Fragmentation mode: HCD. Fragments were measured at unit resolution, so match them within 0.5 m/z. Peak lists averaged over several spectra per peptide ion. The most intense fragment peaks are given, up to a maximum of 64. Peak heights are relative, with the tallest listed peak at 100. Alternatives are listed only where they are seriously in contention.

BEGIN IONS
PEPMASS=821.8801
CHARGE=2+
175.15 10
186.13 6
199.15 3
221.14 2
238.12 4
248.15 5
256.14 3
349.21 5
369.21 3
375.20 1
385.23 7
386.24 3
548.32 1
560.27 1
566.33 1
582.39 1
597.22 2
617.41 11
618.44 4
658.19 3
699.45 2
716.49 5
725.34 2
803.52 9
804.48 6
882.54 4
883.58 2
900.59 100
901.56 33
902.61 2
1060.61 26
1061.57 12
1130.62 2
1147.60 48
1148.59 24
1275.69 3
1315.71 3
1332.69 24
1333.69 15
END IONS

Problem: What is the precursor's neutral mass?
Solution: Neutral mass = 2 × (m/z − 1.00728) = 1641.746 Da.

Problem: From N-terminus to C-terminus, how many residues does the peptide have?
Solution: The peptide is 14 residues long.

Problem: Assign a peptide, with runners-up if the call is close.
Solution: FYGQSC[Carbamidomethyl]PSVEDVVR
Conf.: 99%

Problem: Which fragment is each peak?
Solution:
900.59	y8
1147.60	y10
901.56	y8 isotope
1060.61	y9
1332.69	y12
1148.59	y10 isotope
1333.69	y12 isotope
1061.57	y9 isotope
617.41	y5
175.15	y1
803.52	y7
716.49	y6
882.54	y8-H2O
618.44	y5 isotope
1315.71	y12-NH3
1275.69	y11
699.45	y6-NH3
1130.62	y10-NH3
725.34	b6-H2O
566.33	b5-NH3

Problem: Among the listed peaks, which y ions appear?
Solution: y1, y5, y6, y7, y8, y9, y10, y11 and y12.

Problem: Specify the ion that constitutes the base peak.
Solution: The identity of the m/z 900.59 peak is y8: the last 8 residues (PSVEDVVR), charge 1+.

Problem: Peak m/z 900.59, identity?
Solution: At m/z 900.59: y8, corresponding to the last 8 residues (PSVEDVVR), charge 1+.